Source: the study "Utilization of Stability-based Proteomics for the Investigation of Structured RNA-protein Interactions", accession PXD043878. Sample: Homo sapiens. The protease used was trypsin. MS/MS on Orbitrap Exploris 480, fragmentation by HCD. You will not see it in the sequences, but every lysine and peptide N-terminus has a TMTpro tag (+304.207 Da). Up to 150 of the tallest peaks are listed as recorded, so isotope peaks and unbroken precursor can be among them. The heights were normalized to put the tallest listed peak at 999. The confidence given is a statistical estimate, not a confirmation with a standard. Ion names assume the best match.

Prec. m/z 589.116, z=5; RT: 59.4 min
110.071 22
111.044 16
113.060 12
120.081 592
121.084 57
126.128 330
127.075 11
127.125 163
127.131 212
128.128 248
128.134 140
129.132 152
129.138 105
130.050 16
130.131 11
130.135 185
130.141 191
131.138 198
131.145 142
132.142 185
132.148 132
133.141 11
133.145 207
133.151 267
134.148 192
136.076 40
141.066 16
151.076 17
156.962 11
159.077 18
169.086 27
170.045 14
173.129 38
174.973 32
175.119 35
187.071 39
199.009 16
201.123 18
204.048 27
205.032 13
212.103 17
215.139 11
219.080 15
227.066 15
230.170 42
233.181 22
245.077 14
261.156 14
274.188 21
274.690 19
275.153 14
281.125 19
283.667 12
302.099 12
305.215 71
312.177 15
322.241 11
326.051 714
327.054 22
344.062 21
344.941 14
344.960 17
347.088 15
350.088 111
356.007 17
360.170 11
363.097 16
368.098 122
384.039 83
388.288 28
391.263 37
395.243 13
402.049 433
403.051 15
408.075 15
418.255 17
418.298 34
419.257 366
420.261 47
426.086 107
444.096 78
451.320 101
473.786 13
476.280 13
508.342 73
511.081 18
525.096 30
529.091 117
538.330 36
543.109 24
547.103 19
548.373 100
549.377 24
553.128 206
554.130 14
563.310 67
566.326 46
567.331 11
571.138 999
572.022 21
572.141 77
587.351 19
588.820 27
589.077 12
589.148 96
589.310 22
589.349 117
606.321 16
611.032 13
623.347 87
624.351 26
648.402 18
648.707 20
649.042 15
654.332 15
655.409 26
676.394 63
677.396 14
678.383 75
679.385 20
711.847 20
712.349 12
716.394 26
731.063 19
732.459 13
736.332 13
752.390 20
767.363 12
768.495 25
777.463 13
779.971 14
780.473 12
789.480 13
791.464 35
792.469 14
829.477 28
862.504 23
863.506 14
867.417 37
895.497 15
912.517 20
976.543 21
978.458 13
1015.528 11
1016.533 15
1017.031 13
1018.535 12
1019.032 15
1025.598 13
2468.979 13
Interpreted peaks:
F immonium	120.081
F immonium+i	121.084
tag reporter	126.128
tag reporter	127.125
tag reporter	127.131
tag reporter	128.128
tag reporter	128.134
tag reporter	129.132
tag reporter	129.138
tag reporter	130.131
tag reporter	130.135
tag reporter	130.141
tag reporter	131.138
tag reporter	131.145
tag reporter	132.142
tag reporter	132.148
tag reporter	133.141
tag reporter	133.145
tag reporter	133.151
tag reporter	134.148
internal GED	302.099
whole tag	305.215
a1	391.263
b1	419.257
b1+i	420.261
y1	451.320
y2	508.342
a2	538.330
b2	566.326
b2+i	567.331
y9(3+)	572.022
b3-NH3	606.321
b3	623.347
b3+i	624.351
y11(3+)	648.707
y11(3+)+i	649.042
y3	655.409
b4	752.390
y4	768.495
b5	867.417
Likeliest peptide: NFGEDMDDERLKDLFGK (near certain, 99%)
Modified residues: only the fixed ones
Formula: C111[13C]21H208N26[15N]6O40S
Cleavages seen: 11 of 16
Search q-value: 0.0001
Measured neutral mass: 2940.544 Da
Order not fixed by the main ion series: E9-D13